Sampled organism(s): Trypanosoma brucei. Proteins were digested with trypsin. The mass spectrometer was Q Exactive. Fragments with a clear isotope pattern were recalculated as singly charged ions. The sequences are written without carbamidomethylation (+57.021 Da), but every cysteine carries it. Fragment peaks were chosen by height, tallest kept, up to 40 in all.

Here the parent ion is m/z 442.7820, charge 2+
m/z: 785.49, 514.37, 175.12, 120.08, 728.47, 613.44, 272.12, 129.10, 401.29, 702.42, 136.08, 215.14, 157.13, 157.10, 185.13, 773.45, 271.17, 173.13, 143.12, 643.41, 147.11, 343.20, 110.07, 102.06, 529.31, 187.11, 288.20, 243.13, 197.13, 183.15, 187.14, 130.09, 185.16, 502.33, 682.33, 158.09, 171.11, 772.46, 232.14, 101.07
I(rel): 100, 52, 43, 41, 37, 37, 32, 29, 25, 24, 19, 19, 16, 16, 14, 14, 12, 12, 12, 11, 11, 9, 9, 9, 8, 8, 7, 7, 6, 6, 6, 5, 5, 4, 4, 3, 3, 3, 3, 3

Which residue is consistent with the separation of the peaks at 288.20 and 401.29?
Gap 113.09: leucine or isoleucine (L/I), residue mass 113.08.

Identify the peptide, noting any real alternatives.
VGDVILLR
Chance of being right: 99%
Other candidates: none

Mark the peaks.
y1: 175.12
y2: 288.20
y3: 401.29
y4: 514.37
y5: 613.44
y6: 728.47
y7: 785.49
b2: 157.10
b3: 272.12
y1-NH3: 158.09
y2-NH3: 271.17
a2: 129.10

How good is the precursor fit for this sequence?
m/z (calc) = 442.7818; error = +0.4 ppm.

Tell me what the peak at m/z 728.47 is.
That peak, m/z 728.47, is y6: the last 6 residues (DVILLR), charge 1+.

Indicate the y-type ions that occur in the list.
y1, y2, y3, y4, y5, y6 and y7.